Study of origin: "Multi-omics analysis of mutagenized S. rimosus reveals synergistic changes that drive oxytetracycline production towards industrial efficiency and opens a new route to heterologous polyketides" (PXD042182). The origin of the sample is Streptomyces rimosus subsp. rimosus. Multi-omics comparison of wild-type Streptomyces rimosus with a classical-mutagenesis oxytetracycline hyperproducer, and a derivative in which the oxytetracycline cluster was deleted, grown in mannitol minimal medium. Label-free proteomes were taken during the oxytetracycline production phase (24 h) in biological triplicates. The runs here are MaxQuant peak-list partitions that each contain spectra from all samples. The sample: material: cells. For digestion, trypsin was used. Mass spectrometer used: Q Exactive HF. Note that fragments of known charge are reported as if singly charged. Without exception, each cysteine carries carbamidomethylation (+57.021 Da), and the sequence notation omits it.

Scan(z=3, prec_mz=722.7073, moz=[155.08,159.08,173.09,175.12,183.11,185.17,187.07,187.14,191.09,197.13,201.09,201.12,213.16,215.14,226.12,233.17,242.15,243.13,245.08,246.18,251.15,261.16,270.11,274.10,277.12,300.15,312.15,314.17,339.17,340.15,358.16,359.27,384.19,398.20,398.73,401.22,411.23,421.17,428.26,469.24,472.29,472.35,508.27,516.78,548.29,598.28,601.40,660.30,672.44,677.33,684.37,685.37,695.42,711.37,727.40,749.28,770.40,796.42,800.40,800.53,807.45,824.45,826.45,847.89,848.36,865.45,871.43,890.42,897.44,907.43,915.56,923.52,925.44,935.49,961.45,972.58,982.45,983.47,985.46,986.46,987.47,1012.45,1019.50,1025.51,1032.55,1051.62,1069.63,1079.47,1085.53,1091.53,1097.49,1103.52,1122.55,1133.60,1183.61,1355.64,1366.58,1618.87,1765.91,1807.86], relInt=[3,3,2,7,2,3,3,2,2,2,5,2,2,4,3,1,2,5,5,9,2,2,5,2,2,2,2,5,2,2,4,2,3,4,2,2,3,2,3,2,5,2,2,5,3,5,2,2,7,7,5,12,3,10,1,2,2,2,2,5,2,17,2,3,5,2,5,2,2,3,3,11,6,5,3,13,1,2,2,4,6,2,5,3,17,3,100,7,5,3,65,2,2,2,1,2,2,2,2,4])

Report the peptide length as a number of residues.
Length: 20 residues.

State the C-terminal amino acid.
It is lysine (K).

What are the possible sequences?
1) KGSQFEFTGDPGDKAELLVK [confident]

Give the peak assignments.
{"y10": 1069.63, "b10": 1097.49, "y9": 972.58, "y2": 246.18, "y6": 672.44, "b6": 677.33, "b10-18": 1079.47, "b8": 925.44, "internal AE": 201.09, "y7": 800.53, "y19^2+": 1019.50, "internal GDP": 270.11, "internal EL": 243.13, "internal PGDKAE": 598.28, "internal AEL": 314.17, "b17": 1807.86, "internal EL-28": 215.14, "internal PGDK": 398.20, "internal LV-28": 185.17, "y8": 915.56, "b16^2+": 847.89, "b5": 548.29, "internal PG": 155.08, "b8-18": 907.43, "internal TG": 159.08, "b4-17": 384.19, "y10-18": 1051.62, "y4": 472.35, "y5": 601.40, "y3": 359.27, "y16": 1765.91, "b4": 401.22, "internal LV": 213.16, "internal PGDKA": 469.24, "internal AE-28": 173.09, "b6-17": 660.30, "internal FE": 277.12, "b13": 1366.58, "internal TGD": 274.10, "internal FTGD": 421.17, "b6^2+": 339.17}

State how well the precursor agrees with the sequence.
The m/z calculates to 722.7074, so the error is -0.2 ppm.

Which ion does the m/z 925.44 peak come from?
Peak m/z 925.44 -> b8: the first 8 residues (KGSQFEFT), charge 1+.

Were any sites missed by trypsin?
Missed cleavage count: 2; located after K1 and K14.

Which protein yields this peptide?
Carbamoyl phosphate synthase large chain (carB, A0ABY3ZFN0), residues 410 to 429.